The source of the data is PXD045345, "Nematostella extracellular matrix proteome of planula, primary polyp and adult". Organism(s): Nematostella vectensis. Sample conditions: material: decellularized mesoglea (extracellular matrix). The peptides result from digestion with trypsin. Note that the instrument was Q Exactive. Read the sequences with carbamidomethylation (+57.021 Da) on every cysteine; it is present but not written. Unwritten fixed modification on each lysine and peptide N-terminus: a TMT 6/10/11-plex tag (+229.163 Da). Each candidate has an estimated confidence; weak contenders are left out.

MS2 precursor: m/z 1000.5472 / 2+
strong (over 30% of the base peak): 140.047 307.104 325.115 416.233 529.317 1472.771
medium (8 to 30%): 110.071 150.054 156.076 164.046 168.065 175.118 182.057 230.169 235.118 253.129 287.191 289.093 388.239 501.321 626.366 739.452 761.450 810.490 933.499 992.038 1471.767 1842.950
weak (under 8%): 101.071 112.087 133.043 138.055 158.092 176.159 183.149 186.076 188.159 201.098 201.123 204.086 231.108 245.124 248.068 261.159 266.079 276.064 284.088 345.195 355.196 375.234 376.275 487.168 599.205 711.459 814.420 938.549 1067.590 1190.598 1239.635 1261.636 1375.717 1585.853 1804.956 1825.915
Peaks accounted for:
416.233 b2
529.317 b3
175.118 y1
761.450 y7
230.169 whole tag
501.321 a3
1471.767 y14
739.452 b5
388.239 a2
992.038 parent-NH3 2+
626.366 b4
933.499 y9
810.490 b6
287.191 b1
1261.636 y12
375.234 y3
1239.635 b10
112.087 R-NH3 immonium
1190.598 y11
711.459 a5
1067.590 b8
158.092 y1-NH3
938.549 b7
101.071 Q immonium
245.124 y2-NH3
Leading candidate: GELPIAQEGDSTVVLSR
Estimated probability: 99%
Calculated mass: 1999.0789 Da; Bond coverage: 11 of 16; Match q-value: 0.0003; From protein: Uncharacterized protein (NEMVEDRAFT_v1g240013, A7RQP4); Position in protein: 2-18; Species: Nematostella vectensis; Precursor neutral mass: 1999.080 Da; Order not fixed by the main ion series: G9-D10, S11-V14, L15-S16